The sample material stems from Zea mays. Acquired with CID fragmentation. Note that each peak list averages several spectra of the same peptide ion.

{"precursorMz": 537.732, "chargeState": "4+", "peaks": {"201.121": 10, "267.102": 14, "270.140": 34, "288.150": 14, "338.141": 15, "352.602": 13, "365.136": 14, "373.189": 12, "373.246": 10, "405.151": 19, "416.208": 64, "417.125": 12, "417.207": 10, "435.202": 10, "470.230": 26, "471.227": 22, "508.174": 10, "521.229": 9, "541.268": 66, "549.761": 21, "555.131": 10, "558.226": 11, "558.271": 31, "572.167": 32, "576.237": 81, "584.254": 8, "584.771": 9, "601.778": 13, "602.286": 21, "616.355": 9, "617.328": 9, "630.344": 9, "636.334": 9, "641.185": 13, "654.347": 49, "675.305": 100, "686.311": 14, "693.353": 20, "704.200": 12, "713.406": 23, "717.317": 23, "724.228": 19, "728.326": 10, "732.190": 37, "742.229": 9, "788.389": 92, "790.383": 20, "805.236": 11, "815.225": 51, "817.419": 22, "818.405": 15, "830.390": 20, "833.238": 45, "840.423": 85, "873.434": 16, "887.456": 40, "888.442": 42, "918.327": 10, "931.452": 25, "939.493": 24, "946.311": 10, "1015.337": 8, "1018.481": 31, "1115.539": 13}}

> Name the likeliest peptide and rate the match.
1) C(+57.02)C(+57.02)HGGC(+57.02)TISPSNYIAHEGK (99%)

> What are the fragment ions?
470.23	y4
541.27	y5
654.35	y6
817.42	y7
931.45	y8
1018.48	y9
1115.54	y10
558.27	y10++
601.78	y11++
572.17	b5
732.19	b6
833.24	b7
417.13	b7++
946.31	b8
636.33	y6-H2O
549.76	y10-NH3++
815.23	b7-H2O
1015.34	b9-H2O
508.17	b9-H2O++
704.20	a6
805.24	a7
918.33	a8
338.14	internal AHE
365.14	internal SNY

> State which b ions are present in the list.
b5, b6, b7 and b8.

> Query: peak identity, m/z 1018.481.
m/z 1018.481 is labelled y9, which refers to the last 9 residues (SNYIAHEGK), charge 1+.